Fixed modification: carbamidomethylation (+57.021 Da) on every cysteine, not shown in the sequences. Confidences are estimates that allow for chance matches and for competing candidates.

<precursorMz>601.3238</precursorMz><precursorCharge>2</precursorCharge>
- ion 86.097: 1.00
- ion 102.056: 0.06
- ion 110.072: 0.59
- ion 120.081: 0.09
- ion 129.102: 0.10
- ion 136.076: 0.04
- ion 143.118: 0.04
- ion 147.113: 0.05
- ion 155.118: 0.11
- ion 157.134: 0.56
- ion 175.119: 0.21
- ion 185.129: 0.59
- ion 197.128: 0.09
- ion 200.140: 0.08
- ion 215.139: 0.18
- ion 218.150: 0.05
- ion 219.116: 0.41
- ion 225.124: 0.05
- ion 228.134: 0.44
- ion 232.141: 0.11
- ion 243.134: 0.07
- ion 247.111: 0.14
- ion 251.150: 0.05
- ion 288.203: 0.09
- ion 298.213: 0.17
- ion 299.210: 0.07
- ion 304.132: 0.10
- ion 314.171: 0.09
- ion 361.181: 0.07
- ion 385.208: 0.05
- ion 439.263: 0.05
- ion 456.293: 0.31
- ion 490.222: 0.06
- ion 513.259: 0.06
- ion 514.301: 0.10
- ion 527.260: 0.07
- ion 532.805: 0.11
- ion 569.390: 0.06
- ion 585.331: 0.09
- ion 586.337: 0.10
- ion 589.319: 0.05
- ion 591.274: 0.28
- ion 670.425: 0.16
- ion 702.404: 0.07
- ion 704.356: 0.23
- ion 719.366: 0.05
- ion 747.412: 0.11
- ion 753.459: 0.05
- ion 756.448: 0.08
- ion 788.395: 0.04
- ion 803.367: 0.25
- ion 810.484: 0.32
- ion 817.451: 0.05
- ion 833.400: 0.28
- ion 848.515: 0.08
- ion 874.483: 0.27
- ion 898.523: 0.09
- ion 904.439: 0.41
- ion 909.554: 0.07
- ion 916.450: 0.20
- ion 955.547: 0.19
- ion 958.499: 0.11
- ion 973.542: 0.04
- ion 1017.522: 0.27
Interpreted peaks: 86.097 (imm(L/I)) | 102.056 (imm(E)) | 157.134 (a2) | 175.119 (y1) | 185.129 (b2) | 197.128 (internal IT-H2O) | 215.139 (internal IT) | 225.124 (internal EI-H2O) | 232.141 (y2) | 243.134 (internal EI) | 298.213 (b3) | 314.171 (internal LAE) | 361.181 (y3) | 490.222 (y4) | 591.274 (y5) | 704.356 (y6) | 833.400 (y7) | 904.439 (y8) | 1017.522 (y9)
Leading candidate: AILAEITEEGR
Conf.: 99%
Other possibilities: none in contention
Mods: none
Bond coverage: 9 of 10
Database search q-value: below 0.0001
Protein match: MarR-family transcriptional regulator (FRAAL5864, Q0RDH3)
Organism: Frankia alni
Observed mass: 1200.633 Da
Residues the ladder does not order: A1-I2

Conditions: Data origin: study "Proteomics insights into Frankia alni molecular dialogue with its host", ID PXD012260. The sample originates from Frankia alni ACN14a. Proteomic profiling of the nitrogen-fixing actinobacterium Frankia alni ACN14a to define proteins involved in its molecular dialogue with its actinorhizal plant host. Digestion was done with trypsin. Mass spectrometer used: Q Exactive.